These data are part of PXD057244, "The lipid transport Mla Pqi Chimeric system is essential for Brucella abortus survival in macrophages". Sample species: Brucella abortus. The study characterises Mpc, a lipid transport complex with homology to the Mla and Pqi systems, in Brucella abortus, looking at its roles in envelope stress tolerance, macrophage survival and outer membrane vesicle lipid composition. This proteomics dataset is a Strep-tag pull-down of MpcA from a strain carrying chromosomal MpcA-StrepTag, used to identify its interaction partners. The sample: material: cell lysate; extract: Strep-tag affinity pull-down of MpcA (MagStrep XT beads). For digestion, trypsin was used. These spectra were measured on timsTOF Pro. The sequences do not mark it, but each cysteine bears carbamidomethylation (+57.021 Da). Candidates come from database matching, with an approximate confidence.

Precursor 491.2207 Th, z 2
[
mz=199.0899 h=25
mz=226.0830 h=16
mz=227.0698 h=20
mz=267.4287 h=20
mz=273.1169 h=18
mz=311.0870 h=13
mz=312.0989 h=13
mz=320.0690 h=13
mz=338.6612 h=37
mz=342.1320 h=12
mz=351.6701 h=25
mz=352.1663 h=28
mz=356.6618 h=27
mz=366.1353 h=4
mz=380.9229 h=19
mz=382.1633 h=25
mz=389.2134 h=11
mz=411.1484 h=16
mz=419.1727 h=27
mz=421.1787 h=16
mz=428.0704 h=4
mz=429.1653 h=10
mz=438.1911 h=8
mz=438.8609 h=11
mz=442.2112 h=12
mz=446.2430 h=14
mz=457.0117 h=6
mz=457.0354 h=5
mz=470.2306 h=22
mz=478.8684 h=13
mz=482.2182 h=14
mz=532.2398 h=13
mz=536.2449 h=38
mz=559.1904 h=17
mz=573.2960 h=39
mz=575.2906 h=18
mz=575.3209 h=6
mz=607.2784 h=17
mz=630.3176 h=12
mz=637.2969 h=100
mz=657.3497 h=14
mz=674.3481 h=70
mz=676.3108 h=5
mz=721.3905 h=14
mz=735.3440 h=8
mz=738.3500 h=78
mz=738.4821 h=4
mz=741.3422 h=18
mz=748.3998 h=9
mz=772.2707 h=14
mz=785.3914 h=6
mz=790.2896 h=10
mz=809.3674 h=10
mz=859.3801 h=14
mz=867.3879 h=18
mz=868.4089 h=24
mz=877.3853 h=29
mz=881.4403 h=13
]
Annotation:
389.2134,y3
536.2449,y4
637.2969,y5
738.3500,y6
867.3879,y7
273.1169,y2-NH3
573.2960,y5-CH4SO
674.3481,y6-CH4SO
226.0830,b2-H2O
429.1653,b4-NH3
790.2896,b7-NH3
482.2182,prec-H2O++
Putative peptide: NETTM[Oxidation]VDR (prob. 0.99)
Modifications: oxidation on M5
Chemical formula: C37H64N12O17S
Precursor error: +3.6 ppm
Explained intensity: 38%
Bond coverage: 5 of 7
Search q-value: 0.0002
From protein: Small ribosomal subunit protein uS7 (rpsG, Q57CQ4)
Location: 112-119
Neutral mass: 980.427 Da